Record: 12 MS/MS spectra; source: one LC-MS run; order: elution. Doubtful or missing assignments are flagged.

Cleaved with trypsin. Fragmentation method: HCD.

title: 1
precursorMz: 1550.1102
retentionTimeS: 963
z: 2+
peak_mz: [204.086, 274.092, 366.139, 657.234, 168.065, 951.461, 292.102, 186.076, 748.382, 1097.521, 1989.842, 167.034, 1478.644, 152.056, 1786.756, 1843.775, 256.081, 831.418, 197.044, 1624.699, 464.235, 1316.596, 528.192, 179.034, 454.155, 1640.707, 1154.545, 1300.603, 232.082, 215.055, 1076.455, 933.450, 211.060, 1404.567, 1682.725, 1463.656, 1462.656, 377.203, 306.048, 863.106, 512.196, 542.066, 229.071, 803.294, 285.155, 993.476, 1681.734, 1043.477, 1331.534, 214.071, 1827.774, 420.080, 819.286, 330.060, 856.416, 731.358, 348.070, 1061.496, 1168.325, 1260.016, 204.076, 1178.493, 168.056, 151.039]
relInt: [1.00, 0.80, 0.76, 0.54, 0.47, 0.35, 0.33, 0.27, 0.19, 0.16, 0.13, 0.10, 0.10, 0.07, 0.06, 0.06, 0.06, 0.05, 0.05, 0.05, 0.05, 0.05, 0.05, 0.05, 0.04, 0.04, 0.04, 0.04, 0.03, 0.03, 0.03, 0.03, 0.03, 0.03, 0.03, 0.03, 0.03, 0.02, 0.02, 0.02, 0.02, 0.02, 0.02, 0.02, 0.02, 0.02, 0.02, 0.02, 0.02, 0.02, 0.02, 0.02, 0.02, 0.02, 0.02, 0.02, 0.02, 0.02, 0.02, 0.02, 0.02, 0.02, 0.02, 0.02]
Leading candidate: GN(+2350.83)LSTEK
Certainty: highly likely
Other contenders: n/a
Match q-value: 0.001
Assigned peaks:
- ox HexNAc-2H2O, 168.07
- ox HexNAc-H2O, 186.08
- ox HexNAc, 204.09
- ox NeuAc-H2O, 274.09
- b3, 285.16
- ox NeuAc, 292.10
- ox HexHexNAc, 366.14
- y3, 377.20
- y4, 464.24
- ox HexHexNAcFuc, 512.20
- ox Hex2HexNAc, 528.19
- ox HexHexNAcNeuAc, 657.23
- Y0, 748.38
- Y1, 951.46
- Y1+Fuc, 1097.52
- Y2, 1154.55
- Y2+Fuc, 1300.60
- Y3, 1316.60
- Y4, 1478.64
- Y5, 1640.71

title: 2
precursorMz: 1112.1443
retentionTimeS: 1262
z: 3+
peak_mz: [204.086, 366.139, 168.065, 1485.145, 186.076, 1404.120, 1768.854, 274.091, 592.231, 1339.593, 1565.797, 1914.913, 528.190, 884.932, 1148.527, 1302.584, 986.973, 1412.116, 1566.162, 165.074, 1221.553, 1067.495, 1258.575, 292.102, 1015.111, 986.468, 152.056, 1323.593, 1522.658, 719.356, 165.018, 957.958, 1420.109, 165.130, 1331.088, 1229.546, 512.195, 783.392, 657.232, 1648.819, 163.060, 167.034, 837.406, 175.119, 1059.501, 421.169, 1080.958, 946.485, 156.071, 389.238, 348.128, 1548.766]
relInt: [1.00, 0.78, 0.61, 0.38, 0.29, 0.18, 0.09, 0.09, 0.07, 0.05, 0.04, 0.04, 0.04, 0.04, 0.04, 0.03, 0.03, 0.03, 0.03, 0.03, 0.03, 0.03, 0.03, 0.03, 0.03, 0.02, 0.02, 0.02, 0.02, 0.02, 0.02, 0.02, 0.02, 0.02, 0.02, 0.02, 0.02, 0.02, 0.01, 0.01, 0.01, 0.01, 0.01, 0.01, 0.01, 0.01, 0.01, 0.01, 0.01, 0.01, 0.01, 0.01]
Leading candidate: YEQAKNISQDLEK carrying about 1769 Da of N-glycan of unsettled composition
Certainty: highly likely
Other contenders: n/a
Assigned peaks:
- ox HexNAc-2H2O, 168.07
- ox HexNAc-H2O, 186.08
- ox HexNAc, 204.09
- ox HexHexNAc, 366.14
- y3, 389.24
- b3, 421.17
- ox HexHexNAcFuc, 512.20
- ox Hex2HexNAc, 528.19
- y6, 719.36
- Y0++, 783.39
- Y1++, 884.93
- y8, 946.49
- Y1+Fuc++, 957.96
- Y2++, 986.47
- Y2++ isotope, 986.97
- Y2+Fuc++, 1059.50
- Y3++, 1067.50
- Y4++, 1148.53
- Y5++, 1229.55
- Y0, 1565.80
- Y1, 1768.85
- Y1+Fuc, 1914.91

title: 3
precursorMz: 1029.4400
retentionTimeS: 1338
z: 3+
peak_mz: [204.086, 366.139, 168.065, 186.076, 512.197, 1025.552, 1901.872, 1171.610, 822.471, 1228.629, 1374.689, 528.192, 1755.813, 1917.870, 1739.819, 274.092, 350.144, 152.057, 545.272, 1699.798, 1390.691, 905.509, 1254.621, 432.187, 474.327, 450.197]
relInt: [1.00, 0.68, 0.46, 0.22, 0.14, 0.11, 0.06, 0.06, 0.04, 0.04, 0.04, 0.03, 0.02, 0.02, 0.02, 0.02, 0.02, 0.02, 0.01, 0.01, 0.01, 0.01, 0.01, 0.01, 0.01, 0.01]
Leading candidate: ANYTILK carrying about 2264 Da of N-glycan of unsettled composition
Certainty: highly likely
Other contenders: n/a
Assigned peaks:
- ox HexNAc-2H2O, 168.07
- ox HexNAc-H2O, 186.08
- ox HexNAc, 204.09
- ox HexHexNAc, 366.14
- b4-H2O, 432.19
- b4, 450.20
- y4, 474.33
- ox HexHexNAcFuc, 512.20
- ox Hex2HexNAc, 528.19
- b5-H2O, 545.27
- Y0, 822.47
- Y1, 1025.55
- Y1+Fuc, 1171.61
- Y2, 1228.63
- Y2+Fuc, 1374.69
- Y3, 1390.69

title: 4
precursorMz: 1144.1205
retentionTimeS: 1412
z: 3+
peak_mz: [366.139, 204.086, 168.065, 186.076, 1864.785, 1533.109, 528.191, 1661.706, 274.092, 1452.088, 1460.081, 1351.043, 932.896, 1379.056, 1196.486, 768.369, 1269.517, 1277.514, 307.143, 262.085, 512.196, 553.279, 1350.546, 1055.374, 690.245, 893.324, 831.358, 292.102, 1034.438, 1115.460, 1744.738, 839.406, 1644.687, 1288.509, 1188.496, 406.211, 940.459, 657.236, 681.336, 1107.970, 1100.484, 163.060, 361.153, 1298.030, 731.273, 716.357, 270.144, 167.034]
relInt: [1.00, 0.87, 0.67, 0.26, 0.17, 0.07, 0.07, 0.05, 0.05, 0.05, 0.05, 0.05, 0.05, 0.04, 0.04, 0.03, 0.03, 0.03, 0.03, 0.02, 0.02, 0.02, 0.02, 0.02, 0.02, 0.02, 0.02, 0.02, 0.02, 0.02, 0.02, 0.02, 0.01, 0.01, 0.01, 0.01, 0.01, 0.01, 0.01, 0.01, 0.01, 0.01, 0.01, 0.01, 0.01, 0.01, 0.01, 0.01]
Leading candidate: TC(+57.02)VSNC(+57.02)TASQFVC(+57.02)K plus an N-glycan near 1769 Da; its composition is open
Certainty: highly likely
Other contenders: n/a
Assigned peaks:
- ox HexNAc-2H2O, 168.07
- ox HexNAc-H2O, 186.08
- ox HexNAc, 204.09
- b2, 262.09
- y2, 307.14
- b3, 361.15
- ox HexHexNAc, 366.14
- y3, 406.21
- ox HexHexNAcFuc, 512.20
- ox Hex2HexNAc, 528.19
- y4, 553.28
- y5, 681.34
- y6, 768.37
- Y0++, 831.36
- y7, 839.41
- Y1++, 932.90
- y8, 940.46
- Y2++, 1034.44
- y9, 1100.48
- Y3++, 1115.46
- Y4++, 1196.49
- Y5++, 1277.51
- Y0, 1661.71
- Y1, 1864.79

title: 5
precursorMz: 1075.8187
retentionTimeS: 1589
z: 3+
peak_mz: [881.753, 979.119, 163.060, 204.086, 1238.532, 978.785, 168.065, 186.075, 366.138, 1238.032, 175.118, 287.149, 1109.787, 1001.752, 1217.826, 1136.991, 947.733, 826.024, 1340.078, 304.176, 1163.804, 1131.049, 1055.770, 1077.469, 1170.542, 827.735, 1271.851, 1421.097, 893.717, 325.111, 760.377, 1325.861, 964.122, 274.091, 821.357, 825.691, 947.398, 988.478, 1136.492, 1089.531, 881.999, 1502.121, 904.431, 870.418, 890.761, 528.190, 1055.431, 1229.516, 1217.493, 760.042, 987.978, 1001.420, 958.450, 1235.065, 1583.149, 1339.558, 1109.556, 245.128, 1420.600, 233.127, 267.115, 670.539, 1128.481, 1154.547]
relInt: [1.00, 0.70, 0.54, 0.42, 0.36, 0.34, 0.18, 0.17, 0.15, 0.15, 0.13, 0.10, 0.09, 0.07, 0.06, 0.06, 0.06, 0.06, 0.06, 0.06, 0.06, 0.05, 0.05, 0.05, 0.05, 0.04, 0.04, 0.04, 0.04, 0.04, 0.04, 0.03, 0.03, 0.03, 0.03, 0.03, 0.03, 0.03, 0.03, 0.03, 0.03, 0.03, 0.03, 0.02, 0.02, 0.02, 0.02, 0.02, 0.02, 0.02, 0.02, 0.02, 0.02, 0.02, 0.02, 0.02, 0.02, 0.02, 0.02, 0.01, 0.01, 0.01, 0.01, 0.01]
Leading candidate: no peptide assigned

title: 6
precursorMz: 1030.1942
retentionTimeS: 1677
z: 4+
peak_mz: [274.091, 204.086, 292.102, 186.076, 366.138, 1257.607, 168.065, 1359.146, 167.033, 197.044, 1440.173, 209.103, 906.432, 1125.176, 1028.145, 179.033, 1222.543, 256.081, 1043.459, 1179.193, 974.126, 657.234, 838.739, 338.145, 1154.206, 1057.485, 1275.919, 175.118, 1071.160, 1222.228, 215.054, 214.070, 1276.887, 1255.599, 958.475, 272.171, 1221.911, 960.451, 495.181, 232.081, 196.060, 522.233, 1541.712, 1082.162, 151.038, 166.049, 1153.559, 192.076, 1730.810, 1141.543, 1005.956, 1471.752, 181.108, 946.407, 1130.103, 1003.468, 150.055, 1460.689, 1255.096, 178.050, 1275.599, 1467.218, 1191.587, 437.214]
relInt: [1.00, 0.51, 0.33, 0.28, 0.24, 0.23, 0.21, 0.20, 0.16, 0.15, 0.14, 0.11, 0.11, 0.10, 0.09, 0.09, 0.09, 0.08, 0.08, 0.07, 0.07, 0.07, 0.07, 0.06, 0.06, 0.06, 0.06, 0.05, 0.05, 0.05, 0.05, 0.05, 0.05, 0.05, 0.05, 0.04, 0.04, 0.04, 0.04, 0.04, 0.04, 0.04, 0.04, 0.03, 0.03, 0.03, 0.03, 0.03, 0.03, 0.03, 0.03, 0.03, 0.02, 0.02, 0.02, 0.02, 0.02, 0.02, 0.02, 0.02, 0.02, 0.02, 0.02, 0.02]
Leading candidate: no peptide assigned

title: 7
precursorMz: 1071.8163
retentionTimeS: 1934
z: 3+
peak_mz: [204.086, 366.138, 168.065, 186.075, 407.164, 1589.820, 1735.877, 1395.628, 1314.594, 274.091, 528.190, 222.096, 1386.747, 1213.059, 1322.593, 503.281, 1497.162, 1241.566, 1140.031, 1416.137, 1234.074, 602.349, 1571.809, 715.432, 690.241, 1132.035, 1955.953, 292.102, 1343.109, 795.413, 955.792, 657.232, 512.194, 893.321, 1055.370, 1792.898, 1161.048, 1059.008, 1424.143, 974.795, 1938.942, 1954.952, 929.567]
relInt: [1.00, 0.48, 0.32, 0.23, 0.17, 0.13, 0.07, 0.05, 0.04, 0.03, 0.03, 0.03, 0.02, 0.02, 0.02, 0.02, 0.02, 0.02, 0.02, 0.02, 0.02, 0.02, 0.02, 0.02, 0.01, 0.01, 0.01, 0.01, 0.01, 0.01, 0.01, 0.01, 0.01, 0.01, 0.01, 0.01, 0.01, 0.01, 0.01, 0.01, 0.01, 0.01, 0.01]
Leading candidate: EVNDTLLVNELK, glycosylated (about 1826 Da of glycan, composition uncertain), taking the precursor as the M+1 isotope peak
Certainty: highly likely
Other contenders: n/a
Assigned peaks:
- ox HexNAc-2H2O, 168.07
- ox HexNAc-H2O, 186.08
- ox HexNAc, 204.09
- ox HexHexNAc, 366.14
- y4, 503.28
- ox Hex2HexNAc, 528.19
- y5, 602.35
- y6, 715.43
- Y1++, 795.41
- y8, 929.57
- Y4++, 1059.01
- Y5++, 1140.03
- Y0, 1386.75
- Y1, 1589.82
- Y2, 1792.90
- Y3, 1954.95
- Y3 isotope, 1955.95

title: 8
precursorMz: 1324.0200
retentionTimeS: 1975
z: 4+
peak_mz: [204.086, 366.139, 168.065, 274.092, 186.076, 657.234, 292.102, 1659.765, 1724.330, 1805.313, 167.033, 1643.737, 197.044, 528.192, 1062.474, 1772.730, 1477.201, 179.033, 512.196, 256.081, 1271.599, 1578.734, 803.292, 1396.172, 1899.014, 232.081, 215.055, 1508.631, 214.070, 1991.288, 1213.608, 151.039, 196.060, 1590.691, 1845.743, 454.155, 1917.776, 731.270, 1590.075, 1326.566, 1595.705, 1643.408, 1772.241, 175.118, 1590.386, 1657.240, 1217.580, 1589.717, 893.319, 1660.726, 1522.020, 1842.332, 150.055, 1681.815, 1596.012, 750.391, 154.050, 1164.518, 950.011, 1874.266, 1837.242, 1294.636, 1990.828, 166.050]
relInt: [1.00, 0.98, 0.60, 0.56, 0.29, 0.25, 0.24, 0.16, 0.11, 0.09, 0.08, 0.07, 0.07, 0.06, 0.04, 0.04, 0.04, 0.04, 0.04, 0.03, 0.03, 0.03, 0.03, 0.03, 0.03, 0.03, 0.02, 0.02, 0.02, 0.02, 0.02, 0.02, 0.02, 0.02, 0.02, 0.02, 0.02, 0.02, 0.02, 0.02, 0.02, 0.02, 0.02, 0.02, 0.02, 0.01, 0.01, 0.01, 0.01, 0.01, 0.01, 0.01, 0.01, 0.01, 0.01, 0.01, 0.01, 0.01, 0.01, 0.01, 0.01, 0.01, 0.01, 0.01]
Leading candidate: unassigned

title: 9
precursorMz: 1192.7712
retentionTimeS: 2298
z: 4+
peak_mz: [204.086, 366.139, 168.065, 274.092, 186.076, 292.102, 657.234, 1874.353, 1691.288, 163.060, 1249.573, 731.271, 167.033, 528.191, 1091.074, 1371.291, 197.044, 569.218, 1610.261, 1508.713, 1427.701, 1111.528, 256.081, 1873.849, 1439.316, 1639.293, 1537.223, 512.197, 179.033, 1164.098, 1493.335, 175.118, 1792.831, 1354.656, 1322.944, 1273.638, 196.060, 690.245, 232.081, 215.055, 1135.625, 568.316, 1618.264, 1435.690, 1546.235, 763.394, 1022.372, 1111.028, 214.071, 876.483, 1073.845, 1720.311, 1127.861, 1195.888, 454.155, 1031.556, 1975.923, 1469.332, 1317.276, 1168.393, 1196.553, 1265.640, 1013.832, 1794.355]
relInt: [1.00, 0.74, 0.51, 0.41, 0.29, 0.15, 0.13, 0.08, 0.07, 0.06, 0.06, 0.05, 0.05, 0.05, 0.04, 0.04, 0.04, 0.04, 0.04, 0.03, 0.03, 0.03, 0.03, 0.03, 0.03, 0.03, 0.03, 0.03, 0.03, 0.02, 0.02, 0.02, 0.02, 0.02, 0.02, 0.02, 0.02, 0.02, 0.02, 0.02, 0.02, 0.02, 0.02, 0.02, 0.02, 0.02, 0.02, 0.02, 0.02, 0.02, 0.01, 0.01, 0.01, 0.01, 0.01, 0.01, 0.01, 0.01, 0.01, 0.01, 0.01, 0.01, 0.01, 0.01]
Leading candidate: none found

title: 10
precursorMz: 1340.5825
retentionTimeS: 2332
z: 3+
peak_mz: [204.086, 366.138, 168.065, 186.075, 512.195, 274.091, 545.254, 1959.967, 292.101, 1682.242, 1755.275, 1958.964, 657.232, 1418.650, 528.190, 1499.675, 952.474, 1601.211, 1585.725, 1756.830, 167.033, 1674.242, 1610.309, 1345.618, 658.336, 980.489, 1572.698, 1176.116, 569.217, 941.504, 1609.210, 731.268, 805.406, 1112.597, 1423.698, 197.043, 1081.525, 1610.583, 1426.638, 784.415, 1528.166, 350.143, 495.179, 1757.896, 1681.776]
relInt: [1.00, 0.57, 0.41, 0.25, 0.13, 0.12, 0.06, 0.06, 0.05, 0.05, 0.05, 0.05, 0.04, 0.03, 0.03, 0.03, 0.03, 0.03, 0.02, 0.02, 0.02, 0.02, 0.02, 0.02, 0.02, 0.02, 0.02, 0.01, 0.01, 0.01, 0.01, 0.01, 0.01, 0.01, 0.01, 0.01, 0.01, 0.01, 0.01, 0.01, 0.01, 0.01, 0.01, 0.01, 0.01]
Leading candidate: no peptide assigned

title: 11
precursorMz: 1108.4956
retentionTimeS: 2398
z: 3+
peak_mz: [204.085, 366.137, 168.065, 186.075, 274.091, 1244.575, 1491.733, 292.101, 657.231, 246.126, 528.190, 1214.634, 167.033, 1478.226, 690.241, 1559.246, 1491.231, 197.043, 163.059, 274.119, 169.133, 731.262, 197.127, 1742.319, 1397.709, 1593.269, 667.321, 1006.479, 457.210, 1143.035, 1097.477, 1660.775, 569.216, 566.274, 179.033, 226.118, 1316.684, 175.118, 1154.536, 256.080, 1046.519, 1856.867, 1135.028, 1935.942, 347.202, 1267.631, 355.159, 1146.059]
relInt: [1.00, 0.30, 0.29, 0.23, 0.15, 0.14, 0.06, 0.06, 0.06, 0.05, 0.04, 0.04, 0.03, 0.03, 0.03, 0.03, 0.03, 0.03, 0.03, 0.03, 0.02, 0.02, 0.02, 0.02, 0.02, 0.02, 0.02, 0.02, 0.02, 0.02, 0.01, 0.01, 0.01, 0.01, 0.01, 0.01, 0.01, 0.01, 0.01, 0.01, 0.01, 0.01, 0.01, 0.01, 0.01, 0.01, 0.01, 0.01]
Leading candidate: no confident match

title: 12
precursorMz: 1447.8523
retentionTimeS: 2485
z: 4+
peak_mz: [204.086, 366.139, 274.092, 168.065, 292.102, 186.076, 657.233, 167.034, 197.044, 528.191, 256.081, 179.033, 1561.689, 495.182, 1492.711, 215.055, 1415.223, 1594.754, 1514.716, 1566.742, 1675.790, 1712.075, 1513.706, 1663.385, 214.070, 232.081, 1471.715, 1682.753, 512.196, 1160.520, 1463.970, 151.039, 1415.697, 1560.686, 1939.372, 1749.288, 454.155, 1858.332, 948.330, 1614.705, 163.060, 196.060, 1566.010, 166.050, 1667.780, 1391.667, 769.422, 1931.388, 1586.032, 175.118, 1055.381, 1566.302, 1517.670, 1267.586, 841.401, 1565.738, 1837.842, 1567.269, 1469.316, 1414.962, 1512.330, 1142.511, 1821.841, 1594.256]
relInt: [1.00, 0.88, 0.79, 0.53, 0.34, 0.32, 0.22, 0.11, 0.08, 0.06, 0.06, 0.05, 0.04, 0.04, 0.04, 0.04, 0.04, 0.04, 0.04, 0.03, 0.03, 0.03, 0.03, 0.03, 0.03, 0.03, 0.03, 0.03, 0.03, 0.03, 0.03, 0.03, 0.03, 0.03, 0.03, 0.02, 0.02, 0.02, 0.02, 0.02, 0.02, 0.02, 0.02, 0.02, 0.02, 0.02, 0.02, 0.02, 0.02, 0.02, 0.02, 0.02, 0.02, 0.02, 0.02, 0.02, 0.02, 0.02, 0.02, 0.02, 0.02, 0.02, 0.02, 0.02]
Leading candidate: no reliable match